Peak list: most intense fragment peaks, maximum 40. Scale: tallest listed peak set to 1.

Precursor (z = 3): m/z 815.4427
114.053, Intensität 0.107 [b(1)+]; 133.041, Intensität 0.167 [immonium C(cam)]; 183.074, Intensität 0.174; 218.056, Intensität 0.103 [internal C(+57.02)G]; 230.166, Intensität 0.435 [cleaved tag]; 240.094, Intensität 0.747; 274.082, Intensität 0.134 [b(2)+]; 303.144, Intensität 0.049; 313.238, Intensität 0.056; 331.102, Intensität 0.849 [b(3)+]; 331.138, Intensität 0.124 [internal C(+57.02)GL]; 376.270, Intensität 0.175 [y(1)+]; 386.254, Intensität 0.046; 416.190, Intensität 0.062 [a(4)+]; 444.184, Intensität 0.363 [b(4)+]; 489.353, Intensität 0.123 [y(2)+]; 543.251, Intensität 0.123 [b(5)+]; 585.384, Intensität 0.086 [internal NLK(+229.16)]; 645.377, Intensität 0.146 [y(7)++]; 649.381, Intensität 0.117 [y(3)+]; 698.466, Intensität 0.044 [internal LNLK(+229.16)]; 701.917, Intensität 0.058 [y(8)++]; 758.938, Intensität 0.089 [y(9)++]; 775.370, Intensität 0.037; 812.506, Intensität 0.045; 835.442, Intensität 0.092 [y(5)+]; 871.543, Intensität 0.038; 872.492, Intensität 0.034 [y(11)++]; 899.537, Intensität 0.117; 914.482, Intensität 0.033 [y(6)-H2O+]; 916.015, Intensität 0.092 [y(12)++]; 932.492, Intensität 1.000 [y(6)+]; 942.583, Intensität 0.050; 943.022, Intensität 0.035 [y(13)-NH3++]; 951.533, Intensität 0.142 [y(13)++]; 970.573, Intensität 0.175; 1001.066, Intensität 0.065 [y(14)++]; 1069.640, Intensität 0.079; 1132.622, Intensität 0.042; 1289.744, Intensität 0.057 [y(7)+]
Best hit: (+42.01)-AC(+57.02)GLVASNLNLK(+229.16)PGEC(+57.02)LK(+229.16)
Match probability: 0.99
Modifications: acetylation on the N-terminus, carbamidomethylation on C2, a TMT 6/10/11-plex tag on K12, carbamidomethylation on C16 and a TMT 6/10/11-plex tag on K18; Molecular formula: C100[13C]8H184N26[15N]2O31S2; Calculated monoisotopic mass: 2443.3333 Da; Bond coverage: 15 of 17; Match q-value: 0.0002; Source protein: Galectin-1 (Lgals1, P16045); Location: 2-19; Taxon: Mus musculus; Order not fixed by the main ion series: N8-L9, G14-E15

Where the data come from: The specimen is from Mus musculus. Sample details: run type: fraction series; material: striatum; mixed conditions: vehicle + L-dopa and sitagliptin + L-dopa; fraction: fraction 09. Digestion protease: trypsin. The spectra come from Orbitrap Exploris 240, and fragmentation was by HCD.